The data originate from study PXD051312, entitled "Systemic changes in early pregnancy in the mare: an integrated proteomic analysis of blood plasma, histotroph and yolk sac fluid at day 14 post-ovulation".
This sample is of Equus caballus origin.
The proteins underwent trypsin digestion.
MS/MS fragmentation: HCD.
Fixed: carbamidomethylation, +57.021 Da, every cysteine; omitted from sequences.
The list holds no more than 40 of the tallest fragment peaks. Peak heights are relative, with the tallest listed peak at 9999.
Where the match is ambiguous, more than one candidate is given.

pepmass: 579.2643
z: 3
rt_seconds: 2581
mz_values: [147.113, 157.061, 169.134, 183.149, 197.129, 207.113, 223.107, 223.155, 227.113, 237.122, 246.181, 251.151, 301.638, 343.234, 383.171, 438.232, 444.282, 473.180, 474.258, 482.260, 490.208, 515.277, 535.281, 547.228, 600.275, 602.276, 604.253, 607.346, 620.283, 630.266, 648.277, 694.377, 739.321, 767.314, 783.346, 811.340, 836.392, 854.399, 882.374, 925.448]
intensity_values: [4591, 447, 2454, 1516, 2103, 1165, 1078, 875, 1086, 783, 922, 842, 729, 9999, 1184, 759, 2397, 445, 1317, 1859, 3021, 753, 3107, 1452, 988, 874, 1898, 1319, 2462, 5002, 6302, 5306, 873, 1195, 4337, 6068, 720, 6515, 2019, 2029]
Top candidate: SRMDGTYACSYTPVK
Certainty: near certain, 99%
PTMs: only the fixed ones | Chemical formula: C73H114N20O25S2 | Theoretical neutral mass: 1734.7705 Da | Source protein: Filamin B (FLNB, A0A5F5PVA4) | Position in protein: 698-712 | Taxon: Equus caballus | Observed mass: 1734.771 Da
Fragment assignments: 147.113 (y1) | 169.134 (int PV-CO) | 197.129 (int PV) | 227.113 (b2-NH3) | 246.181 (y2) | 343.234 (y3) | 444.282 (y4) | 473.180 (b4-NH3) | 490.208 (b4) | 547.228 (b5) | 607.346 (y5) | 620.283 (a6) | 630.266 (b6-H2O) | 648.277 (b6) | 694.377 (y6) | 783.346 (a7) | 811.340 (b7) | 836.392 (y7-H2O) | 854.399 (y7) | 882.374 (b8) | 925.448 (y8)